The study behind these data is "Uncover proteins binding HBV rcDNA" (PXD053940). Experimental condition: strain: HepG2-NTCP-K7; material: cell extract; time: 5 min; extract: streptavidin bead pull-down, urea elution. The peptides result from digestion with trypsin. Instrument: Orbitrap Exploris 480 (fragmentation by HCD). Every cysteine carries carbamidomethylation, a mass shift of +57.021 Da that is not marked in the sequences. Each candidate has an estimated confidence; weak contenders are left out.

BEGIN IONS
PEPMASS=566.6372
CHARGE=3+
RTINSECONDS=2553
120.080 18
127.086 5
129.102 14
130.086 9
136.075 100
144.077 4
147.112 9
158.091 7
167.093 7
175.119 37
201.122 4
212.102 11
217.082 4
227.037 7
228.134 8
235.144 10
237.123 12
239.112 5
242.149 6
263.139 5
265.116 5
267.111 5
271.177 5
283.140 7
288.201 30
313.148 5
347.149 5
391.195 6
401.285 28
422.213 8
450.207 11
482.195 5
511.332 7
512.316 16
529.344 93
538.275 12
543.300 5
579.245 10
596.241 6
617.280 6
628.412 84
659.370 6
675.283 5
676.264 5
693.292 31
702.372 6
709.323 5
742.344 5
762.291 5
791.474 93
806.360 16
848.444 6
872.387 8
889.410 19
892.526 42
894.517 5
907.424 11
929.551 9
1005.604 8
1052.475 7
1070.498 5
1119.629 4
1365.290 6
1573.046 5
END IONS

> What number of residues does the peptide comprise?
14 residues.

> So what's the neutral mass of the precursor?
Multiplying (m/z − 1.00728) by 3 gives a neutral mass of 1696.890 Da.

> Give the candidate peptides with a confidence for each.
PNTHENLTYVQLLR
P(correct): 99%

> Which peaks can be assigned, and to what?
- 175.119: y1+
- 288.201: y2+
- 401.285: y3+
- 529.344: y4+
- 628.412: y5+
- 791.474: y6+
- 892.526: y7+
- 1005.604: y8+
- 212.102: b2+
- 313.148: b3+
- 450.207: b4+
- 579.245: b5+
- 693.292: b6+
- 347.149: b6++
- 907.424: b8+
- 158.091: y1-NH3+
- 271.177: y2-NH3+
- 511.332: y4-H2O+
- 512.316: y4-NH3+
- 675.283: b6-H2O+
- 676.264: b6-NH3+
- 889.410: b8-H2O+
- 1052.475: b9-H2O+
- 422.213: a4+
- 228.134: int NL
- 235.144: int YV-CO
- 237.123: int TY-CO
- 239.112: int TH
- 242.149: int QL
- 263.139: int YV
- 265.116: int TY
- 391.195: int YVQ
- 482.195: int NTHE
- 136.075: immonium Y

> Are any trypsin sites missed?
None.

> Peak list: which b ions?
b2, b3, b4, b5, b6 and b8.

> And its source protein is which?
Epiplakin (EPPK1, P58107), residues 2389 to 2402.